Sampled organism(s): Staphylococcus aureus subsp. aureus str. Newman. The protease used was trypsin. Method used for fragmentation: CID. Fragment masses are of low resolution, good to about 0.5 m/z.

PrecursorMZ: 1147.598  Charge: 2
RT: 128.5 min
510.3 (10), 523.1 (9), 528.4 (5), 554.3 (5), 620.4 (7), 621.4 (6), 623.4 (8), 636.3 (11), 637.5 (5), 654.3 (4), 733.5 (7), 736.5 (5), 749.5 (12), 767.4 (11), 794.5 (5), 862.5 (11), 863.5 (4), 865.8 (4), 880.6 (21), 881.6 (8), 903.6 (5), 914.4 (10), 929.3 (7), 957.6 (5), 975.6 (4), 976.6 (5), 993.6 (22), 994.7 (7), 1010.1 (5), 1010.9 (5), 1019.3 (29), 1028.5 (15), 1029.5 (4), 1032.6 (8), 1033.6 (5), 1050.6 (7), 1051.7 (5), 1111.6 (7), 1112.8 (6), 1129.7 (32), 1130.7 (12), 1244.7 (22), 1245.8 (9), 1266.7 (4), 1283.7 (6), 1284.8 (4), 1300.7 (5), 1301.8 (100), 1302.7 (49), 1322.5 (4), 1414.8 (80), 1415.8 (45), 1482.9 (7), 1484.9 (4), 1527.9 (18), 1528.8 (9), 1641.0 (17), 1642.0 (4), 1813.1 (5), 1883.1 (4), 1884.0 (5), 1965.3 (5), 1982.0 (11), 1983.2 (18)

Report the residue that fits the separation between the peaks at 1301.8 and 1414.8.
gap=113.0; residue=leucine or isoleucine (L/I); residue mass=113.1

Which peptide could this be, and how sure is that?
EQPDALLILGDTNSC[Carbamidomethyl]LAAVSAK[Label:13C(6)15N(2)] (secure)

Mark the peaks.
{"554.3": "y6", "636.3": "b6-H2O", "654.3": "b6", "749.5": "b7-H2O", "767.4": "b7", "862.5": "b8-H2O", "880.6": "b8", "881.6": "b8 13C", "914.4": "y9", "975.6": "b9-H2O", "976.6": "b9-NH3", "993.6": "b9", "994.7": "b9 13C", "1010.1": "y20-H2O 2+", "1019.3": "y20 2+", "1028.5": "y10", "1029.5": "y10 13C", "1032.6": "b10-H2O", "1050.6": "b10", "1051.7": "b10 13C", "1111.6": "y11-H2O", "1112.8": "y11-H2O 13C", "1129.7": "y11", "1130.7": "y11 13C", "1244.7": "y12", "1245.8": "y12 13C", "1266.7": "b12", "1283.7": "y13-H2O", "1284.8": "y13-H2O 13C", "1301.8": "y13", "1302.7": "y13 13C", "1414.8": "y14", "1415.8": "y14 13C", "1527.9": "y15", "1528.8": "y15 13C", "1641.0": "y16", "1642.0": "y16 13C", "1883.1": "b18", "1884.0": "b18 13C", "1982.0": "b19"}

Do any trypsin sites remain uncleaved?
There are none.

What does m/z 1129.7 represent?
Identity of m/z 1129.7: y11 - the last 11 residues (TNSCLAAVSAK), charge 1+.